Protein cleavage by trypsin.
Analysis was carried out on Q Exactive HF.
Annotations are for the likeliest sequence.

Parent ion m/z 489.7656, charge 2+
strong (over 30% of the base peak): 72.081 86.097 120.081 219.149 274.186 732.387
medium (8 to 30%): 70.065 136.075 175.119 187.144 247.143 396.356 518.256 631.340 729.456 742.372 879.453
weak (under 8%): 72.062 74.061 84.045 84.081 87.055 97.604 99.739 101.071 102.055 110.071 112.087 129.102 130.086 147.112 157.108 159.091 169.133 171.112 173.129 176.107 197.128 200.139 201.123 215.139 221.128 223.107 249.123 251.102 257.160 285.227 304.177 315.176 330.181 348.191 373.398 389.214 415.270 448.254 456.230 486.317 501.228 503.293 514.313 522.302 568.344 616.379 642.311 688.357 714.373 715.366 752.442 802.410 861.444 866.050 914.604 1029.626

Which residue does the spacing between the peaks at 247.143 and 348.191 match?
That is a gap of 101.048, so it matches threonine (T) (residue mass 101.048).

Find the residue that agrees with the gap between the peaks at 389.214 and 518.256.
Gap of 129.042 observed, consistent with residue mass 129.043 for glutamate (E).

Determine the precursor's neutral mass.
Mass (neutral) 977.517 Da, computed as (m/z − 1.00728) × 2.

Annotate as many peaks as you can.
{"72.081": "immonium V", "74.061": "immonium T", "84.045": "immonium E-18", "86.097": "immonium L/I", "102.055": "immonium E", "112.087": "immonium R-17", "120.081": "immonium F", "157.108": "y1-18", "175.119": "y1", "187.144": "int(TL-28)", "197.128": "int(TL-18)", "215.139": "int(TL)", "219.149": "a2", "221.128": "int(FT-28)", "247.143": "b2", "249.123": "int(FT)", "257.160": "y2-17", "274.186": "y2", "330.181": "b3-18", "348.191": "b3", "389.214": "y3", "501.228": "y4-17", "518.256": "y4", "631.340": "y5", "714.373": "y6-18", "715.366": "y6-17", "732.387": "y6", "861.444": "y7-18", "879.453": "y7"}

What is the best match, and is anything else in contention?
VFTLEDVR (confident, 99%)